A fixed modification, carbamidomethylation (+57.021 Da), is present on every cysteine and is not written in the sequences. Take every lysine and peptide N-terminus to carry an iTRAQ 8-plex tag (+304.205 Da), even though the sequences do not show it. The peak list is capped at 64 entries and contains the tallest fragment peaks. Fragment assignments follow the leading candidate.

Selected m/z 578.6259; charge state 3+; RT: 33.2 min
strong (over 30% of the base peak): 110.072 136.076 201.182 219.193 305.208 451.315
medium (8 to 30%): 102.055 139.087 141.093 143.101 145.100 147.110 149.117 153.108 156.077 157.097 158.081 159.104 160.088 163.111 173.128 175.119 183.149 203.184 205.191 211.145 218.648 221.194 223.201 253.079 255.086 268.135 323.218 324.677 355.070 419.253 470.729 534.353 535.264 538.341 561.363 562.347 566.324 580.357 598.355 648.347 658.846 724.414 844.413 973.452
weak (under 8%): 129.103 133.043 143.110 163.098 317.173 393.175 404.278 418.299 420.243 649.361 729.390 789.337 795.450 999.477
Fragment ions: 451.315 is y1, 598.355 is y2, 419.253 is b1, 566.324 is b2, 729.390 is b3, 844.413 is b4, 973.452 is b5, 534.353 is y2-64, 102.055 is Imm-E, 136.076 is Imm-Y
Best candidate: NFYDEYM[+15.9949]K
Est. probability: 0.99
Alternatives: n/a
Calculated monoisotopic mass: 1732.8592 Da
Share of listed intensity explained: 24%
Bond coverage: 7 of 7
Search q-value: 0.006
Source protein: Dolichyl-diphosphooligosaccharide--protein glycosyltransferase subunit DAD1 (C7M84_006541, A0A3R7P460)
Neutral mass: 1732.856 Da

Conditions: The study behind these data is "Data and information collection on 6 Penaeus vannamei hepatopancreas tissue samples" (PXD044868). organism=Penaeus vannamei. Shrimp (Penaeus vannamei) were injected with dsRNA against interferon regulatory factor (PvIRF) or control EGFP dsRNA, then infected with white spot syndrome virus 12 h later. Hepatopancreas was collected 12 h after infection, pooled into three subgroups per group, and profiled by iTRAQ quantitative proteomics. Sample conditions: material: hepatopancreas; treatment: white spot syndrome virus infection; time: 12 h post infection. Cleavage enzyme: trypsin. Source instrument: Q Exactive HF.